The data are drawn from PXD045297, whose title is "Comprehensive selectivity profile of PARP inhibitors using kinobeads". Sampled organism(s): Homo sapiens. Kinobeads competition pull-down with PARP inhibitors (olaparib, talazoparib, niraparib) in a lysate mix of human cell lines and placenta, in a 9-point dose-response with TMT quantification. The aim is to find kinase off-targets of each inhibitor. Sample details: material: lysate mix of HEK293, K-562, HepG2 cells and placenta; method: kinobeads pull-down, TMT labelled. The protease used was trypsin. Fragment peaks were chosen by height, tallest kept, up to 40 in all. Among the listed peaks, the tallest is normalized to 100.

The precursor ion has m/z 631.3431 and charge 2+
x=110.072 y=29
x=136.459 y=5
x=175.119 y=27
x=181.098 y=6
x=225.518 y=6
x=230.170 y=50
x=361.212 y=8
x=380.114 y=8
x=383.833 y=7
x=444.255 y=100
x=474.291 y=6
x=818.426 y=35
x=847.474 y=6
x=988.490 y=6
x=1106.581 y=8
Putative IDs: {"[TMT6plex]-MLQTDPTAR": 0.98}
Modifications: a TMT 6/10/11-plex tag on the N-terminus; Chemical formula: C50[13C]4H93N14[15N]O17S; Mass error: +1.4 ppm; Share of listed intensity explained: 74%; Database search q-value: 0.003; Source protein: Serine/threonine-protein kinase PLK1 (PLK1, P53350); Protein positions: 285-293; Taxon: Homo sapiens; Order not shown by the fragments: Q3-D5, P6-A8
Ion assignments: y(1) (175.12), whole tag (230.17), b(1) (361.21), y(4) (444.26), b(2) (474.29), b(5) (818.43)